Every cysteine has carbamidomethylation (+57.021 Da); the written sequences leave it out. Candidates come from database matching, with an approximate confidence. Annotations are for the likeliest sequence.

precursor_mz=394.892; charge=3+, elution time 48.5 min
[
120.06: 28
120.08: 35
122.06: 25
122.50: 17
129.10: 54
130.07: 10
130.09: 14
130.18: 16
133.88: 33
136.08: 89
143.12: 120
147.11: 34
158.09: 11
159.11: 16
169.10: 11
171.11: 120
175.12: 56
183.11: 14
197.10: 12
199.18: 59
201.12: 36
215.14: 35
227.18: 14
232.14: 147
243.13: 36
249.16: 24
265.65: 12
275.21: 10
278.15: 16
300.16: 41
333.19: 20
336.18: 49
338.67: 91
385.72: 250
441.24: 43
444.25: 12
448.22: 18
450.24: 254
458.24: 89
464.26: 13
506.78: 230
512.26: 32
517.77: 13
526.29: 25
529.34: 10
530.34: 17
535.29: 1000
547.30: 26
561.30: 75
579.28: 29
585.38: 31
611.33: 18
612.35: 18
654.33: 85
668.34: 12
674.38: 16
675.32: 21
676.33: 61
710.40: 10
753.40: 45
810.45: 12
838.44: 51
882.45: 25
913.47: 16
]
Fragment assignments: 175.12 = y1 | 232.14 = y2 | 458.24 = y4 | 336.18 = y6²⁺ | 385.72 = y7²⁺ | 450.24 = y8²⁺ | 506.78 = y9²⁺ | 535.29 = y10²⁺ | 171.11 = b2 | 158.09 = y1-NH3 | 654.33 = y6-NH3 | 753.40 = y7-NH3 | 882.45 = y8-NH3 | 441.24 = y8-H2O²⁺ | 526.29 = y10-H2O²⁺ | 143.12 = a2 | 215.14 = int(LE-CO) | 243.13 = int(LE) | 300.16 = int(GLE)
Interpretation: LGLEVGRPEGR
Posterior probability: 99%
Elemental formula: C50H87N17O16; Calculated monoisotopic mass: 1181.6517 Da; Protein: Chondroitin sulfate proteoglycan 4 (CSPG4, Q6UVK1); Location: 2123-2133; Observed mass: 1181.654 Da; Order taken from the database: G6-R7, P8-E9

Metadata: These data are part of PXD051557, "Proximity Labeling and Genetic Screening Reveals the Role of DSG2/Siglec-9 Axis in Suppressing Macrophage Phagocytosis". The sample is from Homo sapiens. Experimental condition: strain: A375 melanoma cell line; material: cells; extract: streptavidin enrichment of biotinylated proteins. The digest was prepared with trypsin. Note that the data were acquired on Q Exactive with HCD fragmentation.